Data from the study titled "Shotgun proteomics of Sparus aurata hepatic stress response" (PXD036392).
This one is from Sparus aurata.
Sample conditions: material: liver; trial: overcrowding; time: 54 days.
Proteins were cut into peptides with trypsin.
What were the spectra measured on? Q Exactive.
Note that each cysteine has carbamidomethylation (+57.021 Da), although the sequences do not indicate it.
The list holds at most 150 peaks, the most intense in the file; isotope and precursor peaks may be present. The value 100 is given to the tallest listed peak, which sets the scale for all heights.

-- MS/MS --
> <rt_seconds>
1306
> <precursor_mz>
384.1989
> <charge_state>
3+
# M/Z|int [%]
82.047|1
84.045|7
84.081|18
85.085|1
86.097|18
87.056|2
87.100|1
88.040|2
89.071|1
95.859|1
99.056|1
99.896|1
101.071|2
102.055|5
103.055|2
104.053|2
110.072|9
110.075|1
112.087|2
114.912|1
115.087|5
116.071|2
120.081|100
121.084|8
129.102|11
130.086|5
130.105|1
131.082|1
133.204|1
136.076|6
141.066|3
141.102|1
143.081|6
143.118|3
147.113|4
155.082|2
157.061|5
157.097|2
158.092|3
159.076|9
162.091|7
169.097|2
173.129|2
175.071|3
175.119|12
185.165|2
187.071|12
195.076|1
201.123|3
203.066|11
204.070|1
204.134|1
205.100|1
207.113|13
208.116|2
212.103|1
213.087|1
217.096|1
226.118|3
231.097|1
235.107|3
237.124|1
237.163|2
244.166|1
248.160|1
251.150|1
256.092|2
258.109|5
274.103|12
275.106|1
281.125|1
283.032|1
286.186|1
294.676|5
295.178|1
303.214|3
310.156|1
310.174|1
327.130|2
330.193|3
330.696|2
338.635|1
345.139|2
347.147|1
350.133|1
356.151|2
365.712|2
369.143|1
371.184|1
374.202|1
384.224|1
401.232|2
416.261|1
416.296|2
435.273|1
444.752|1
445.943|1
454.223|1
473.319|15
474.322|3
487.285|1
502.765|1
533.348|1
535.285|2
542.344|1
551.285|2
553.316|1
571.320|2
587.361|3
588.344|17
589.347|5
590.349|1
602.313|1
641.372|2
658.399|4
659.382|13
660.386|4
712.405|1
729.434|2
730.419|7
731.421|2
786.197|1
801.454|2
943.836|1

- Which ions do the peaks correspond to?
  120.081 Imm-F, 84.081 Imm-K-NH3, 86.097 Imm-L/I, 588.344 y5, 473.319 y4, 659.382 y6, 207.113 a2, 175.119 y1, 187.071 int(DA), 274.103 int(SDA), 203.066 int(SD), 159.076 int(DA-CO), 121.084 Imm-F isotope, 730.419 y7, 143.081 int(AA), 258.109 int(DAA), 294.676 y5++, 589.347 y5 isotope, 115.087 int(AA-CO), 660.386 y6 isotope, 303.214 y2, 235.107 b2, 474.322 y4 isotope, 175.071 int(SD-CO), 330.193 y6++, 158.092 y1-NH3, 365.712 y7++, 88.040 Imm-D, 256.092 int(SDA-H2O), 345.139 int(SDAA), 801.454 y8, 237.163 y4++, 112.087 Imm-R-NH3, 416.296 y3, 401.232 y8++, 208.116 a2 isotope, 571.320 y5-NH3, 731.421 y7 isotope, 330.696 y6++ isotope, 295.178 y5++ isotope, 275.106 int(SDA) isotope, 590.349 y5 2nd isotope, 217.096 b2-H2O, 350.133 b3, 286.186 y2-NH3, 87.100 Imm-L/I isotope, 85.085 Imm-K-NH3 isotope, 204.070 int(SD) isotope

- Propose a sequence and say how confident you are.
  FSDAAAN(+0.98)GIKR (0.99)

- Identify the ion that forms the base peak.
  What appears at m/z 120.081 is Imm-F, namely the immonium ion of phenylalanine.